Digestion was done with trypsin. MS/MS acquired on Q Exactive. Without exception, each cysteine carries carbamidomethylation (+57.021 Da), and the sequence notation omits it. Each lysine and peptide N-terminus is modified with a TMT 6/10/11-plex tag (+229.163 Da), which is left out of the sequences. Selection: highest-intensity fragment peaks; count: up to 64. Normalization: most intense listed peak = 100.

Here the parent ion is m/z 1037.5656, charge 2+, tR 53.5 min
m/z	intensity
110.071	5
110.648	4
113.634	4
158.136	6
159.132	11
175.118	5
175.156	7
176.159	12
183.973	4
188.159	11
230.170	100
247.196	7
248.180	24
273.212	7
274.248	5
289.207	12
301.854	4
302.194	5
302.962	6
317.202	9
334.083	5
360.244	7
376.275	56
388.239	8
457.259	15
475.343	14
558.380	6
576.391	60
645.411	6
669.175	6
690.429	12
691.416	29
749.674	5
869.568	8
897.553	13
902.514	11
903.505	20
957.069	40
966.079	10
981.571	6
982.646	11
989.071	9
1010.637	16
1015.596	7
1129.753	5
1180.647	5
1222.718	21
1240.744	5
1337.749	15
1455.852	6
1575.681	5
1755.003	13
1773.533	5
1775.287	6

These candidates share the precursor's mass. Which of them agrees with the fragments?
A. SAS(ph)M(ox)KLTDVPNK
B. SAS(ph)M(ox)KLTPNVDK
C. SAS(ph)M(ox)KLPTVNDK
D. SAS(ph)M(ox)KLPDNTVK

(D)
Matching the b and y ions to the spectrum gives 5 for A, 5 for B, 5 for C and 8 for D.

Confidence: 0.99
What each peak is: tag ion (230.170); a(1) (289.207); b(1) (317.202); a(2) (360.244); y(1) (376.275); b(2) (388.239); b(3)-H3PO4 (457.259); y(2) (475.343); y(3)-H2O (558.380); y(3) (576.391); y(4) (690.429); y(6) (902.514); y(7) (1015.596)